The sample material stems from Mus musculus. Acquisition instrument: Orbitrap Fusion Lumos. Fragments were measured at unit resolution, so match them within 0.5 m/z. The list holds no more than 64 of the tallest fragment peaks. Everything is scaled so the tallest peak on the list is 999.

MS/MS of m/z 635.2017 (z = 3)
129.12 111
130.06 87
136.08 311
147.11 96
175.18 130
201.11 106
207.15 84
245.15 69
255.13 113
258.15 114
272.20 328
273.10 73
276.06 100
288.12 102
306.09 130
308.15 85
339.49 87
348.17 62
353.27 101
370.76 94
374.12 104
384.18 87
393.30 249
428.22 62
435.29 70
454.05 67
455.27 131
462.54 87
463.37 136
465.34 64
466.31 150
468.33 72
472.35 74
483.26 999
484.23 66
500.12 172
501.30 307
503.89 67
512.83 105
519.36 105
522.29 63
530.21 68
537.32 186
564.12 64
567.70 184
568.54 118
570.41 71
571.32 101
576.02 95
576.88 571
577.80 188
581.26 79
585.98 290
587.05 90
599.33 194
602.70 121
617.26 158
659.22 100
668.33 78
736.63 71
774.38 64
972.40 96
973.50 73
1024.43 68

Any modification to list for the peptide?
Yes, this peptide has phosphorylation on S2, phosphorylation on S3 and phosphorylation on S7.

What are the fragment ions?
y1 +R 175.18
y2 +P 272.20
y3^2 +E 201.11
y4 +E 530.21
y5 +E 659.22
y6 +D 774.38
b7^2 501.30
y2-NH3 255.13
y3-NH3 384.18
y8-H3PO4 972.40
b2-H3PO4 207.15
b3-H3PO4 374.12
b3-H2O 454.05
p-H3PO4^3 602.70
y8-H3PO4 13C 973.50

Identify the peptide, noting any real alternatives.
1) HS[+79.9663]S[+79.9663]PHQS[+79.9663]EDEEEPR | 99%